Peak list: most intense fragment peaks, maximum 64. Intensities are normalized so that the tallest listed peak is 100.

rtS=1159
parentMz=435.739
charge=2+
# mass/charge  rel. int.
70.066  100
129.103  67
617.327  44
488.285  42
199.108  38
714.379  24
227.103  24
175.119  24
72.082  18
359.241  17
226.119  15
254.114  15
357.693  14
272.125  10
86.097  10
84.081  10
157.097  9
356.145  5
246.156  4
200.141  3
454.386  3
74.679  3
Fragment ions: [(175.119, "y1 +R"), (246.156, "y2 +A"), (359.241, "y3 +L"), (488.285, "y4 +E"), (617.327, "y5 +E"), (714.379, "y6 +P"), (357.693, "y6++"), (157.097, "b2 +GV"), (129.103, "a2"), (199.108, "internal PE-CO"), (227.103, "internal PE"), (356.145, "internal PEE"), (70.066, "Imm-P"), (72.082, "Imm-V"), (86.097, "Imm-L/I")]
Matches:
1. GVPEELAR (prob. 99%)
Molecular formula: C37H63N11O13 | Monoisotopic mass: 869.4607 Da | Share of listed intensity explained: 88% | Bond coverage: 6 of 7 | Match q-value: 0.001 | Termini: one end was not made by the enzyme | Order not fixed by the main ion series: G1-V2

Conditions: Digested with trypsin. Fragmentation used: HCD.